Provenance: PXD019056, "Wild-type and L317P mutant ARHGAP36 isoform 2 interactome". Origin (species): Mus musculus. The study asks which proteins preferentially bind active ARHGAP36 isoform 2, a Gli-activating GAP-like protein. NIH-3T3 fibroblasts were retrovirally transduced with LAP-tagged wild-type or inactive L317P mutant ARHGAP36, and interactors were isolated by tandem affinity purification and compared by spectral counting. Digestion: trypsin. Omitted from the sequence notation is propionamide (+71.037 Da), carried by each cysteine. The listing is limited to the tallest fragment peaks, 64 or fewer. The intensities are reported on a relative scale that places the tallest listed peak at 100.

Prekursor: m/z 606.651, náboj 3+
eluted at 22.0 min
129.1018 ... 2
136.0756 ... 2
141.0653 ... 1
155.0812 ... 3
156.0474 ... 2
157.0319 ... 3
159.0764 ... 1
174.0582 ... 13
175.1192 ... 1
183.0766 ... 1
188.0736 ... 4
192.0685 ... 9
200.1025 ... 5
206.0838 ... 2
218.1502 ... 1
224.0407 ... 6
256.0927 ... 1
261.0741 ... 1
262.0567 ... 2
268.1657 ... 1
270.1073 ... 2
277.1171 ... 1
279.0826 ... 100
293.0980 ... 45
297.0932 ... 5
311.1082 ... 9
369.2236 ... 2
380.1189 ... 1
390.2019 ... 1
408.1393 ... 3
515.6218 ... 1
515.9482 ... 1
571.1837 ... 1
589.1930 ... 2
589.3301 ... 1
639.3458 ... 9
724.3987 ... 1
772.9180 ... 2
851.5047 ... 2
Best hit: ASDPGLPAEEPKEKPPR [90%]
PTMs: none
Calculated monoisotopic mass: 1816.9319 Da
Cleavages seen: 7 of 16
Protein match: Multifunctional protein CAD (Cad, B2RQC6)
Location: 1858-1874
Organism: Mus musculus
Precursor neutral mass: 1816.931 Da
Order not shown by the fragments: A1-S2, G5-L6, P7-E10, P11-K14
Marked peaks: {"639.3458": "y11^2", "772.9180": "y14^2", "369.2236": "y3", "851.5047": "y7", "141.0653": "b2-18", "515.6218": "y14^3", "724.3987": "y13^2", "159.0764": "b2", "256.0927": "b3-18", "175.1192": "y1"}